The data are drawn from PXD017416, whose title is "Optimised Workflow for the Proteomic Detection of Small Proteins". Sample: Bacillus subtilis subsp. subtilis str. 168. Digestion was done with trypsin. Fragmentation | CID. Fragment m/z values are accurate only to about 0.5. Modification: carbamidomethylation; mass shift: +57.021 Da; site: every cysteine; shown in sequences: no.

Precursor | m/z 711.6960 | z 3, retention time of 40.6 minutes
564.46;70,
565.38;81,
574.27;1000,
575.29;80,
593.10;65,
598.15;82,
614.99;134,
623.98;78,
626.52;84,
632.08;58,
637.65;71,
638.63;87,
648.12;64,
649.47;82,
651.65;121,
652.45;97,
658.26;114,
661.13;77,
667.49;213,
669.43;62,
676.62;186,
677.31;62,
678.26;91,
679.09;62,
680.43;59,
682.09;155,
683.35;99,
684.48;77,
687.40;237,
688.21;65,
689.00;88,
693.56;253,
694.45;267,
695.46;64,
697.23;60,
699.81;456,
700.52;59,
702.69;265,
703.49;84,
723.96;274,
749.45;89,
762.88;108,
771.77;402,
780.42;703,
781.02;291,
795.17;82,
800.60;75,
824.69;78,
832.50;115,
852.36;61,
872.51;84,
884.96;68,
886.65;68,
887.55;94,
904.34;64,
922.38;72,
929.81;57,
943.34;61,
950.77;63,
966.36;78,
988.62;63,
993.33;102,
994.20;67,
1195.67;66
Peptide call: RLLDGNYPDTTSLIPQDSK [99%]
PTMs: none
Molecular formula: C92H149N25O33
Precursor error: -4.1 ppm
Matched intensity: 42%
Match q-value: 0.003
Protein match: Beta sliding clamp (dnaN, P05649)
Residues the ladder does not order: R1-Y7, P8-T10, P15-K19
Peak identities:
574.27 y5
575.29 y5 isotope
614.99 b11-H2O 2+
623.98 b11 2+
651.65 y12 2+
667.49 b12 2+
687.40 y6
688.21 y6 isotope
723.96 b13 2+ or y13-H2O 2+
771.77 b14-H2O 2+
780.42 b14 2+
800.60 y7
832.50 b7
887.55 y8
988.62 y9